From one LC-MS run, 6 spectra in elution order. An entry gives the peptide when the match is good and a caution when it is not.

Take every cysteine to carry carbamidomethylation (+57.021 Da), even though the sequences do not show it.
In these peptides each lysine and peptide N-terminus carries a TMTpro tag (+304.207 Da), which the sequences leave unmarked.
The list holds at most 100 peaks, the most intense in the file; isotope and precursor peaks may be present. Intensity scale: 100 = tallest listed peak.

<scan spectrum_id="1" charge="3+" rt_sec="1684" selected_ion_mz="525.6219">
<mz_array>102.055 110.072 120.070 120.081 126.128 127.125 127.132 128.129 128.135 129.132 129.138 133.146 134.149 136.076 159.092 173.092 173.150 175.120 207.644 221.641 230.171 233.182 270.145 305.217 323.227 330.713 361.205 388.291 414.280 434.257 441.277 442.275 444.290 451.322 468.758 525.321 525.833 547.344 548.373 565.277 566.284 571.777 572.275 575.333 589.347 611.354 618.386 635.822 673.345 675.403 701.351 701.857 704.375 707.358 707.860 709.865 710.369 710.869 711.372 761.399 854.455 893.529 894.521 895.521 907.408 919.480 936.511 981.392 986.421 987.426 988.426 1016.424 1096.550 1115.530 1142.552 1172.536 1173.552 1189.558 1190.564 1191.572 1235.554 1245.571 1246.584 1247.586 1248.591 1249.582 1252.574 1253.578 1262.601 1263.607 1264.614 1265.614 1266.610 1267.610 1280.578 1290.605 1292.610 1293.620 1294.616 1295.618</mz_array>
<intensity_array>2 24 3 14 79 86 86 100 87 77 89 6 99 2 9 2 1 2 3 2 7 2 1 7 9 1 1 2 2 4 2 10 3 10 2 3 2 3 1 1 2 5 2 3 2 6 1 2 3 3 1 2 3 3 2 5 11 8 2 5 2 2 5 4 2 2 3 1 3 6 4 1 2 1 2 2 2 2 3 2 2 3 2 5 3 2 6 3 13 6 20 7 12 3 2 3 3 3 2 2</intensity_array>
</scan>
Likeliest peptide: RMEGWCK
Probability correct: 90%
Lower-ranked matches: none found
Marked peaks:
mz,ion
451.322,y1
611.354,y2
854.455,y4
361.205,b3^2
575.333,b2-NH3
704.375,b3-NH3
761.399,b4-NH3
102.055,Imm-E
159.092,Imm-W
305.217,whole tag
126.128,reporter ion
127.125,reporter ion
127.132,reporter ion
128.129,reporter ion
128.135,reporter ion
129.132,reporter ion
129.138,reporter ion
133.146,reporter ion
134.149,reporter ion

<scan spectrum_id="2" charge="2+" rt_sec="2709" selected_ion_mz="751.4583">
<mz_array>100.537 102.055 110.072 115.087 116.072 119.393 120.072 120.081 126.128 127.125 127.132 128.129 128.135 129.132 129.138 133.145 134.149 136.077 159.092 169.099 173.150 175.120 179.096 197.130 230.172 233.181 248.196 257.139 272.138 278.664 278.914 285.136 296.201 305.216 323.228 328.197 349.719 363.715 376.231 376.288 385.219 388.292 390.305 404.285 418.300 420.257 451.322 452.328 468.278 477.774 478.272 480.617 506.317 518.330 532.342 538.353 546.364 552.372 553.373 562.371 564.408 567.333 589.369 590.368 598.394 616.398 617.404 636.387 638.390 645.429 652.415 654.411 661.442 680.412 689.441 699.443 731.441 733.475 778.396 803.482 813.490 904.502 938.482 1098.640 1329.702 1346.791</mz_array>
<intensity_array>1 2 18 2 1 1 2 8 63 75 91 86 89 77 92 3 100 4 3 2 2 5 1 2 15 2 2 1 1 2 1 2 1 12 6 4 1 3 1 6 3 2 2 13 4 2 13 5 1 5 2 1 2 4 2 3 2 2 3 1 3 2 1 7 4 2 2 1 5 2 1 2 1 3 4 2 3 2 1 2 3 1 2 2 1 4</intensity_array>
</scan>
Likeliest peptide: VWVNTFK
Probability correct: 99%
Lower-ranked matches: none found
Marked peaks:
mz,ion
451.322,y1
598.394,y2
699.443,y3
813.490,y4
1098.640,y6
404.285,b1
590.368,b2
689.441,b3
803.482,b4
376.288,a1
562.371,a2
661.442,a3
120.081,Imm-F
159.092,Imm-W
305.216,whole tag
126.128,reporter ion
127.125,reporter ion
127.132,reporter ion
128.129,reporter ion
128.135,reporter ion
129.132,reporter ion
129.138,reporter ion
133.145,reporter ion
134.149,reporter ion
452.328,y1 iso1

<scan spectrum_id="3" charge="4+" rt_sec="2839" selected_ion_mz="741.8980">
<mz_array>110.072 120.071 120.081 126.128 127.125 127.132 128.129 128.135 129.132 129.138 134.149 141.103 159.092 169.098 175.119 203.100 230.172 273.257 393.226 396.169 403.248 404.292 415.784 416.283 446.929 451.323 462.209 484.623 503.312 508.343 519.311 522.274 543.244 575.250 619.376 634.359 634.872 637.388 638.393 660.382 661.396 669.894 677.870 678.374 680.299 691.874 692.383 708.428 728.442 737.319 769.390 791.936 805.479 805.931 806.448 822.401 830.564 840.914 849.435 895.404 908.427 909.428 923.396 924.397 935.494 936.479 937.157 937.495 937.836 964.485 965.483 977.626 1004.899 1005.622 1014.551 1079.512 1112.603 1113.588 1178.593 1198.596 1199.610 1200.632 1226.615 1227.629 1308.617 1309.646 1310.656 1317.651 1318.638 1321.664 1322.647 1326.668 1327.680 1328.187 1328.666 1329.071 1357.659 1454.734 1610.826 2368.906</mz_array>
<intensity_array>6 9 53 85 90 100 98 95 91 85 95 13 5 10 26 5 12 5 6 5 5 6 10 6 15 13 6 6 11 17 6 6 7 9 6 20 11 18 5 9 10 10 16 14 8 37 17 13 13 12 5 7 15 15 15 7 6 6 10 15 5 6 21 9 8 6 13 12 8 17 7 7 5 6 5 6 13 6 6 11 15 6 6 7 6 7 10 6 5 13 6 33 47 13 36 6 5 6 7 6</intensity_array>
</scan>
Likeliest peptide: RGIGGIFFDDLDSPSKEEAFR
Probability correct: 90%
Lower-ranked matches: none found
Marked peaks:
mz,ion
175.119,y1
393.226,y3
522.274,y4
677.870,y9^2
791.936,y11^2
1005.622,b7
503.312,b7^2
634.359,b9^2
691.874,b10^2
805.931,b12^2
849.435,b13^2
840.914,y12-NH3^2
728.442,b5-NH3
977.626,a7
120.081,Imm-F
126.128,reporter ion
127.125,reporter ion
127.132,reporter ion
128.129,reporter ion
128.135,reporter ion
129.132,reporter ion
129.138,reporter ion
134.149,reporter ion
678.374,y9^2 iso1

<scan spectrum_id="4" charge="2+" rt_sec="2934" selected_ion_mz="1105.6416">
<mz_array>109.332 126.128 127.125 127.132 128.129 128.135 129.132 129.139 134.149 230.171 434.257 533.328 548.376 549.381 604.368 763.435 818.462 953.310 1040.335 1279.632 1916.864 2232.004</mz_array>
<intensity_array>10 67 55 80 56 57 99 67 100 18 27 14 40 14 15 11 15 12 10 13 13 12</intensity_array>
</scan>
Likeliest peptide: EVAVDTQLAGFNLPK
Probability correct: 90%
Lower-ranked matches: none found
Marked peaks:
mz,ion
548.376,y2
434.257,b1
533.328,b2
604.368,b3
818.462,b5
126.128,reporter ion
127.125,reporter ion
127.132,reporter ion
128.129,reporter ion
128.135,reporter ion
129.132,reporter ion
129.139,reporter ion
134.149,reporter ion
549.381,y2 iso1

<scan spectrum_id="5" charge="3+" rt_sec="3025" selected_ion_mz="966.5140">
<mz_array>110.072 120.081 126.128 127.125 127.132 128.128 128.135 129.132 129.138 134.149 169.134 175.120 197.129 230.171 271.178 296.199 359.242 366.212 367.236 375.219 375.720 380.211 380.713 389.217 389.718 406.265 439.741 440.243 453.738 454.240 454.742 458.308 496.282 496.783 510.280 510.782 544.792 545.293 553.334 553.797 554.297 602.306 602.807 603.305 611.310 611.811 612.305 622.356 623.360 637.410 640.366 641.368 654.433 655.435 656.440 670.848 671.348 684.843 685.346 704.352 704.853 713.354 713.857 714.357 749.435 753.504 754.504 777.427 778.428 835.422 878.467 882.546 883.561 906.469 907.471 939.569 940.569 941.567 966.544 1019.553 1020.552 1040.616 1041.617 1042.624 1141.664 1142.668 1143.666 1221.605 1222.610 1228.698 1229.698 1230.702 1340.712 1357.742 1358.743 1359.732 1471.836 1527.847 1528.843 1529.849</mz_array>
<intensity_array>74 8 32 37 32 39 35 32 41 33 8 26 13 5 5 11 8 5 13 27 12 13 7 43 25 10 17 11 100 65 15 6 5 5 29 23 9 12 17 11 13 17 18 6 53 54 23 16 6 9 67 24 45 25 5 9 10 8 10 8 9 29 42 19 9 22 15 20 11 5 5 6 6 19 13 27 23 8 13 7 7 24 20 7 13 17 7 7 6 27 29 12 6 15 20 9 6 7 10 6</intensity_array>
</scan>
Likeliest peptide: FMVVDFIFM(ox)LLDSLFGELVWR
Probability correct: 30%
Lower-ranked matches: FM(ox)VVDFIFMLLDSLFGELVWR (10%)
The doubt is over which residue is modified.
Marked peaks (top candidate):
mz,ion
175.120,y1
380.211,y6^2
906.469,y7
453.738,y7^2
1019.553,y8
510.280,y8^2
553.797,y9^2
1221.605,y10
611.310,y10^2
685.346,y5-NH3
544.792,y9-H2O^2
545.293,y9-NH3^2
602.306,y10-H2O^2
602.807,y10-NH3^2
878.467,b5-H2O
120.081,Imm-F
126.128,reporter ion
127.125,reporter ion
127.132,reporter ion
128.128,reporter ion
128.135,reporter ion
129.132,reporter ion
129.138,reporter ion
134.149,reporter ion
380.713,y6^2 iso1
454.240,y7^2 iso1
454.742,y7^2 iso2
510.782,y8^2 iso1
554.297,y9^2 iso1
603.305,y10-NH3^2 iso1
611.811,y10^2 iso1
907.471,y7 iso1
1020.552,y8 iso1
1222.610,y10 iso1

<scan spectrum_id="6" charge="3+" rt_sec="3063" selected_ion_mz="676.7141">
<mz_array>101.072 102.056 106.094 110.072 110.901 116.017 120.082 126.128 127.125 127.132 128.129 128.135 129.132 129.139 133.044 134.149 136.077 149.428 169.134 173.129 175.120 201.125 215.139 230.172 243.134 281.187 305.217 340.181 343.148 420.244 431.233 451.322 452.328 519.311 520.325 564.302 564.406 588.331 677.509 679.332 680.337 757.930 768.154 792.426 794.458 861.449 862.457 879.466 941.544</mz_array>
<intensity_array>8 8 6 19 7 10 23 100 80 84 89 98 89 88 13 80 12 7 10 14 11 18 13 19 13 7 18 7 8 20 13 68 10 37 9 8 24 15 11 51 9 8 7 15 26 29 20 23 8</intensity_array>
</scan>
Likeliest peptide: DVCISLEIDDLK
Probability correct: 99%
Lower-ranked matches: none found
Marked peaks:
mz,ion
451.322,y1
564.406,y2
794.458,y4
420.244,b1
519.311,b2
792.426,b4
879.466,b5
861.449,b5-H2O
173.129,internal IS-CO
201.125,internal IS
215.139,internal LE-CO
243.134,internal LE
102.056,Imm-E
133.044,Imm-C(cam)
305.217,whole tag
126.128,reporter ion
127.125,reporter ion
127.132,reporter ion
128.129,reporter ion
128.135,reporter ion
129.132,reporter ion
129.139,reporter ion
134.149,reporter ion
452.328,y1 iso1
862.457,b5-H2O iso1

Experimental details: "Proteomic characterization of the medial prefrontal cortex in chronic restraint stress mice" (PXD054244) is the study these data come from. Species: Mus musculus. The sample: material: medial prefrontal cortex. The digestion used trypsin. Acquired on Orbitrap Fusion Lumos.